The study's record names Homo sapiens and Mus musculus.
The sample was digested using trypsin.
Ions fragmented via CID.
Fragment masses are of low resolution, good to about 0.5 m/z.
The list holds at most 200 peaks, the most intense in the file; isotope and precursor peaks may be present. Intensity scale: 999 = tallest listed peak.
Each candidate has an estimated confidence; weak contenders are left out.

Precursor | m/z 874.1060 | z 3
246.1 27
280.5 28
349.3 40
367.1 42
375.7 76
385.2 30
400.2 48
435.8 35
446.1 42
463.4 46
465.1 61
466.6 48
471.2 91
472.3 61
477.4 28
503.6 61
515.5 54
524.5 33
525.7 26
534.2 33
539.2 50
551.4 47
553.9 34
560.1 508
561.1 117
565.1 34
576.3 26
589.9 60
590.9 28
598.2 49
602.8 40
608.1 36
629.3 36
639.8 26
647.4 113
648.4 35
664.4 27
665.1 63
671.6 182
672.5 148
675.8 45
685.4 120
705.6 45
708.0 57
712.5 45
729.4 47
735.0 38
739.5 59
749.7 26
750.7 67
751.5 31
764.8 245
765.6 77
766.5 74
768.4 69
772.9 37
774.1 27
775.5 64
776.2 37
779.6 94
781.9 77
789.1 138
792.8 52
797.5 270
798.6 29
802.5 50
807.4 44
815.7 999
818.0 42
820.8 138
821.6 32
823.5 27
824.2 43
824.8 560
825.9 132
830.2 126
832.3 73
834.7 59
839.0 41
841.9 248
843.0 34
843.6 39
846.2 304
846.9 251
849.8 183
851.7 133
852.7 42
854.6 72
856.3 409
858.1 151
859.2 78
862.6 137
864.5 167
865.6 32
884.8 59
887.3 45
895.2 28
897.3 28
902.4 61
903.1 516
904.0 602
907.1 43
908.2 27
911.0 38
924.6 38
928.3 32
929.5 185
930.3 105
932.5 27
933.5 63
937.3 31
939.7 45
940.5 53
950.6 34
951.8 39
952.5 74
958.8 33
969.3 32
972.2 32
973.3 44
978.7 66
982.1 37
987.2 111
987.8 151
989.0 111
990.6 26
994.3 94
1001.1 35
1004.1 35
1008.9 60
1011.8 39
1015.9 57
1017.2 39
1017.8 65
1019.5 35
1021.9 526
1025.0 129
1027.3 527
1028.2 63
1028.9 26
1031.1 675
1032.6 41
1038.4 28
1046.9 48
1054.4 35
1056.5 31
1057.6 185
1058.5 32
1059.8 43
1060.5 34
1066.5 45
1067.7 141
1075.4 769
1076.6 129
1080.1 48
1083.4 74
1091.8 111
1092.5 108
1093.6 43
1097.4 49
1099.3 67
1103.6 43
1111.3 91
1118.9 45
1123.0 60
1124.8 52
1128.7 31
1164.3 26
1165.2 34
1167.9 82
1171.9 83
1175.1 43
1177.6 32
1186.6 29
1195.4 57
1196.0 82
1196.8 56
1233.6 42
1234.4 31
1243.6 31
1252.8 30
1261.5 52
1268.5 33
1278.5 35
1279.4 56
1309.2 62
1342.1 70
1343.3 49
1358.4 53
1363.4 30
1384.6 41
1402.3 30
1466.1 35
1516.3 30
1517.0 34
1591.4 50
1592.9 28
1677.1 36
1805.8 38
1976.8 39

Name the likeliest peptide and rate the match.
{"[+229.1629]-HGESQC[+57.0215]VPAFWYNPASPSK[+229.1629]": 0.99}

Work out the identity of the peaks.
815.7 y6; 1075.4 y8-17; 1031.1 b16^2; 1027.3 b7; 1021.9 b16-18^2; 903.1 b13^2; 560.1 y3; 846.2 b12^2; 797.5 y12^2 or y6-18; 764.8 b11^2; 929.5 y7; 671.6 b10^2; 987.8 b15^2; 1076.6 y8-17 13C; 561.1 y3 13C; 647.4 y4; 1092.5 y8; 768.4 b5; 1028.2 b7 13C; 463.4 y2; 1093.6 y8 13C; 367.1 b1; 1805.8 b13; 1278.5 y9; 648.4 y4 13C; 928.3 b6

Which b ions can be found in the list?
b1, b5, b6, b7, b10, b11, b12, b13, b15 and b16.